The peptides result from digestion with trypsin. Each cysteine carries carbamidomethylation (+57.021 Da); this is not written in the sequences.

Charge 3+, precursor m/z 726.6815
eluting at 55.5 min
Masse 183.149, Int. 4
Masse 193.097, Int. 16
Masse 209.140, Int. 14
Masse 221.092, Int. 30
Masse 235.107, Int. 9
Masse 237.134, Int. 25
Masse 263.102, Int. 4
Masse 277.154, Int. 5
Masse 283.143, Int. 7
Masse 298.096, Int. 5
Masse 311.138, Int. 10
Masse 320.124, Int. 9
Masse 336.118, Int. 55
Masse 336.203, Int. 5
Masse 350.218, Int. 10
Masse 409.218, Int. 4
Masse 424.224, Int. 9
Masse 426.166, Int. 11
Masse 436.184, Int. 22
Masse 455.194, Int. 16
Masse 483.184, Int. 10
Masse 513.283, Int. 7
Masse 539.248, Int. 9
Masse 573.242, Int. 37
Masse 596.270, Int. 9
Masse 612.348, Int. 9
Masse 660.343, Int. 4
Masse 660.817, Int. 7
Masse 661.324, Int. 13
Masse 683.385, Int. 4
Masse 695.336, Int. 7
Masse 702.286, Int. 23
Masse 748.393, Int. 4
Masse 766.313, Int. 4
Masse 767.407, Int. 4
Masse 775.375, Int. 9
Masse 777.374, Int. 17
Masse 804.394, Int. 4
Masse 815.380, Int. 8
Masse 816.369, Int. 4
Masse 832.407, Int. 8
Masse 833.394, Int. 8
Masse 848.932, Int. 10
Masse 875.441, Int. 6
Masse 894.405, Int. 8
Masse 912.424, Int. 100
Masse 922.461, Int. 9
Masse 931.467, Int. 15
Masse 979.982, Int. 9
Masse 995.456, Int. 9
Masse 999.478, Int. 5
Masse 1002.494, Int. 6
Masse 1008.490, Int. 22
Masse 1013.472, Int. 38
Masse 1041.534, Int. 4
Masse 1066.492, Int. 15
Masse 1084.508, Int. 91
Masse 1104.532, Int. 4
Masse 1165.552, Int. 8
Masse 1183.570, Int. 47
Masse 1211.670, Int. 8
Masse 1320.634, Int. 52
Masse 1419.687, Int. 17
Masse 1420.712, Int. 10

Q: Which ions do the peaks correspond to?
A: a2 (193.097), int VH-CO (209.140), b2 (221.092), int DF-CO (235.107), int VH (237.134), int DF (263.102), int YL (277.154), int FY-CO (283.143), int HC (298.096), int FY (311.138), int GDF (320.124), b3 (336.118), int VHV (336.203), int LVH (350.218), int HVAT (409.218), int FYL (424.224), int DFY (426.166), y3 (436.184), a4 (455.194), b4 (483.184), int YLVH (513.283), int DFYL (539.248), y4 (573.242), y11^2 (660.817), y5 (702.286), int PLEHCE (766.313), y6 (815.380), y7-H2O (894.405), y7 (912.424), b8 (995.456), y17-NH3^2 (999.478), y8 (1013.472), y9-H2O (1066.492), y9 (1084.508), b10 (1165.552), y10 (1183.570), y11 (1320.634), y12 (1419.687)

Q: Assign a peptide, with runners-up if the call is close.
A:
1. YGDFYLVHVATPLEHCEK 99%

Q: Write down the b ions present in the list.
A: b2, b3, b4, b8 and b10.